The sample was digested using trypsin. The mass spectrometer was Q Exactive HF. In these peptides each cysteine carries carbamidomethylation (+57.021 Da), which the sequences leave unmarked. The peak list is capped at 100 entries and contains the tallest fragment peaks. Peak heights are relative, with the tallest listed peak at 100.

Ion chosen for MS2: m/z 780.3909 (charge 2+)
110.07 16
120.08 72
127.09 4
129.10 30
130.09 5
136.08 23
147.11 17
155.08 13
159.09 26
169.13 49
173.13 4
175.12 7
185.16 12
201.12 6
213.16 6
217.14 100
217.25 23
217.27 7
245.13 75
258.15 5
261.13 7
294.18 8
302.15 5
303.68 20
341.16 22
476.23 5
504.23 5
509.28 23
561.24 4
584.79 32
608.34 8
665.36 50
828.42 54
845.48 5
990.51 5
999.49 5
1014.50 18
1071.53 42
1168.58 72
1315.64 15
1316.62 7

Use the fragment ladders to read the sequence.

The neutral mass of the precursor (m/z 780.3909, 2+) is 1558.767 Da.

y ions read from the C-terminal end; the starting point is water plus a proton (19.018):
y1 147.11: +128.09 = K
y2 294.18: +147.07 = F
y? 509.28: +215.10 = possibly N + T, or Q + S (order not shown)
y? 608.34: +99.06 = V
y? 665.36: +57.02 = G
y? 828.42: +163.06 = Y
y? 1014.50: +186.08 = W
y? 1071.53: +57.03 = G
y? 1168.58: +97.05 = P
y? 1315.64: +147.06 = F
From: last y ion; to: whole peptide (MH+); difference: 244.13 = possibly F + P, or L/I + M (order not shown)

These steps get as far as [244.13 Da]FPGWYGV[215.10 Da]FK, leaving the gaps open.

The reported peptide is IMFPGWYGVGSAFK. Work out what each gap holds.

- IM: calculated 244.125, observed 244.13
- GSA: calculated 215.091, observed 215.10
Peptide mass: 1558.764 Da (calculated).

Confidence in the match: 0.99
Peaks accounted for:
Imm-F: 120.08
int PG-CO: 127.09
y1-H2O+: 129.10
y1-NH3+: 130.09
Imm-Y: 136.08
y1+: 147.11
int PG: 155.08
Imm-W: 159.09
a2+: 217.14
b2+: 245.13
y2+: 294.18
int FPG: 302.15
int PGW: 341.16
y5+: 509.28
int PGWYG: 561.24
y11++: 584.79
y6+: 608.34
y7+: 665.36
y8+: 828.42
y9+: 1014.50
y10+: 1071.53
y11+: 1168.58
y12+: 1315.64